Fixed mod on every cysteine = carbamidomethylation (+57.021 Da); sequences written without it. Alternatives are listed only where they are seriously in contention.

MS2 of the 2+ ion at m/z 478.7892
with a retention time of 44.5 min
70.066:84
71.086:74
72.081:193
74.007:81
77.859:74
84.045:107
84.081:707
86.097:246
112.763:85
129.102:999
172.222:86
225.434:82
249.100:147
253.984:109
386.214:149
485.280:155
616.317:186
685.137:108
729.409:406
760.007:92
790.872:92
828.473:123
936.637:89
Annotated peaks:
70.066: imm P
72.081: imm V
84.081: imm K-NH3
86.097: imm L/I
386.214: y(4)
485.280: y(5)
616.317: y(6)
729.409: y(7)
828.473: y(8)
Candidates: {"KVLMVGGPR": "99%"}
Elemental formula: C42H77N13O10S; Error: +0.1 ppm; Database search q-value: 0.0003; Neutral mass: 955.564 Da; Residues whose order the peaks leave open: G6-R9

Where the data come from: Species listed for the study: Leishmania tarentolae and Trypanosoma cruzi cruzi. The enzyme used for digestion was trypsin. The instrument in this experiment was Q Exactive.